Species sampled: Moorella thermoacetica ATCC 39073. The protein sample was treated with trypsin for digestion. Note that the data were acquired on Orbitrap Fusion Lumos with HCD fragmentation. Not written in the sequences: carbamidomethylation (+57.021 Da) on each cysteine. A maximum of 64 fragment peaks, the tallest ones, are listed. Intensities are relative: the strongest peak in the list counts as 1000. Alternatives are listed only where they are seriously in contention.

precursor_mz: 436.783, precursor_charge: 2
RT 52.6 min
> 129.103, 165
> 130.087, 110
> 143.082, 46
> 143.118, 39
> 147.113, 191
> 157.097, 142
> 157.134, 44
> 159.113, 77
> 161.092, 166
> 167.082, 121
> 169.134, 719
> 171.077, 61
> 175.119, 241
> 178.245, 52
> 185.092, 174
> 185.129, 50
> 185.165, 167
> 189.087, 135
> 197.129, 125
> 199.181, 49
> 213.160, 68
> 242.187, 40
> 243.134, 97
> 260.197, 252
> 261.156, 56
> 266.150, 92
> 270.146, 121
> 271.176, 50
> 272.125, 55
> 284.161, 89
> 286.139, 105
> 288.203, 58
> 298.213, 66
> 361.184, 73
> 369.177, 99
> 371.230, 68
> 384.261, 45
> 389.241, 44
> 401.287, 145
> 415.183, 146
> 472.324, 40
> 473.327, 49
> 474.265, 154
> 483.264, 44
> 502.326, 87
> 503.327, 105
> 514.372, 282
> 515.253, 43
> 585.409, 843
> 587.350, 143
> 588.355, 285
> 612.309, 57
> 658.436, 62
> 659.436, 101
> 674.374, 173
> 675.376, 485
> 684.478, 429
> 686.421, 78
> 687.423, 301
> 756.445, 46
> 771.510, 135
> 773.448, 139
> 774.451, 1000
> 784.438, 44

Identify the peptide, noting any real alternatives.
TSVAILLR (prob. 0.99)

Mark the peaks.
161.092: a2; 171.077: b2-H2O; 175.119: y1; 189.087: b2; 270.146: b3-H2O; 271.176: y2-NH3; 288.203: y2; 298.213: internal-AIL; 371.230: internal-SVAI; 384.261: y3-NH3; 401.287: y3; 514.372: y4; 585.409: y5; 684.478: y6; 771.510: y7

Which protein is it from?
Uncharacterized protein (Moth_0214, Q2RLZ0), residues 425 to 432 (not unique: other genes encoding it, 2).

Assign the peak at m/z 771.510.
m/z 771.510 = y7; the last 7 residues (SVAILLR), charge 1+.

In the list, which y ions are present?
y1, y2, y3, y4, y5, y6 and y7.

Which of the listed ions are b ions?
b2.